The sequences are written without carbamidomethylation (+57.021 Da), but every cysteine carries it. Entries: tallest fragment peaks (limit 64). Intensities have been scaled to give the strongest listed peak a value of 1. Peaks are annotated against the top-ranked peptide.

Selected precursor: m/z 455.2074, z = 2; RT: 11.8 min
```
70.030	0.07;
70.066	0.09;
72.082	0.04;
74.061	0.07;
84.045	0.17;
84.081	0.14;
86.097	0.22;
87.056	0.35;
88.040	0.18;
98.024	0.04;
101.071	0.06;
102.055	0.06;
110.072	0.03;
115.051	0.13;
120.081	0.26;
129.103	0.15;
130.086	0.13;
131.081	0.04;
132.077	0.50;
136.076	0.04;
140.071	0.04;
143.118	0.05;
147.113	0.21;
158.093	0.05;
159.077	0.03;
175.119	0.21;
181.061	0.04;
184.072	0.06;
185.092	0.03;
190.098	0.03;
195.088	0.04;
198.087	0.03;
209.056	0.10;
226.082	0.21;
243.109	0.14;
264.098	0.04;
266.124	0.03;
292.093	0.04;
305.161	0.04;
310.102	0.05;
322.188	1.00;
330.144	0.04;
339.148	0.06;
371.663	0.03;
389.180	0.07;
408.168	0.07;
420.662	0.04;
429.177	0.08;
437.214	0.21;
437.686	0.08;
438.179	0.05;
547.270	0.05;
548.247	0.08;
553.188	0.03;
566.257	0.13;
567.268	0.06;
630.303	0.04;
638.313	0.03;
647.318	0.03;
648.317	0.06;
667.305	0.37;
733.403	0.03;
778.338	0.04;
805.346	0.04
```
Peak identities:
mz,ion
175.119,y1
322.188,y2
437.214,y3
566.257,y4
667.305,y5
243.109,b2
158.093,y1-17
305.161,y2-17
548.247,y4-18
778.338,y6-17
389.180,y6-18(2+)
226.082,b2-17
87.056,a1
74.061,imm(T)
84.045,imm(E-18)
88.040,imm(D)
101.071,imm(Q)
102.055,imm(E)
120.081,imm(F)
Possible identities:
- NQTEDFR - 99%
Error: +1.6 ppm; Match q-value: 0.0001; Neutral mass: 908.400 Da

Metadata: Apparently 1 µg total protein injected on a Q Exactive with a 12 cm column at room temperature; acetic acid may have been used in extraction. Peptides were produced with trypsin as the protease. The experiment used HCD for fragmentation.